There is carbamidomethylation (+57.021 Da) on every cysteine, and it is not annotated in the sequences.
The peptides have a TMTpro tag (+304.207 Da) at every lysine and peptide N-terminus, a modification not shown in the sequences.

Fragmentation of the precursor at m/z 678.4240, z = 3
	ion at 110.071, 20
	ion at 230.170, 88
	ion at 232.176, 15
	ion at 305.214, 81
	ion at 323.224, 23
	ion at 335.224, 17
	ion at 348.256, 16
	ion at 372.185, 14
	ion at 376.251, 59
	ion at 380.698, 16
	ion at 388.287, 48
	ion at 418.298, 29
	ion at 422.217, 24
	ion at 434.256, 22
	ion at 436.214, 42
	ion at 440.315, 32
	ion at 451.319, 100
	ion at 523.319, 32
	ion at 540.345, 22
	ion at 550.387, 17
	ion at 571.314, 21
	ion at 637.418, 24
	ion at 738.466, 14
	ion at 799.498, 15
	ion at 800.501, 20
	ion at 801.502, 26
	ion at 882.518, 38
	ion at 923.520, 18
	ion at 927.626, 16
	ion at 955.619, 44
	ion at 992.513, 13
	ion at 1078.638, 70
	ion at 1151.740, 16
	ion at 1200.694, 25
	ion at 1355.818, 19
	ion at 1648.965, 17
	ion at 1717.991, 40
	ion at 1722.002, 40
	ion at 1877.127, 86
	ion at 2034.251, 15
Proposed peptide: AFKPVGSTSVK
Certainty: almost certain, 99%
Elemental formula: C75[13C]21H160N16[15N]6O24; Precursor mass error: -0.0 ppm; Explained intensity: 41%; Cleavages seen: 8 of 10; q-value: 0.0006; Observed mass: 2032.250 Da; Order taken from the database: P4-V5, G6-S7
What each peak is:
* 305.214 = whole tag
* 348.256 = a1
* 376.251 = b1
* 451.319 = y1
* 523.319 = b2
* 550.387 = y2
* 637.418 = y3
* 738.466 = y4
* 882.518 = y6
* 927.626 = a3
* 955.619 = b3
* 1078.638 = y8
* 1151.740 = b5

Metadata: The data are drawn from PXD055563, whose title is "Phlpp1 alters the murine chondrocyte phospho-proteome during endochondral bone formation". Sample origin: Mus musculus. Sample conditions: material: chondrocytes; extract: total protein (unenriched); fraction: 12. Proteins were digested with trypsin. Data acquired on Orbitrap Fusion Lumos.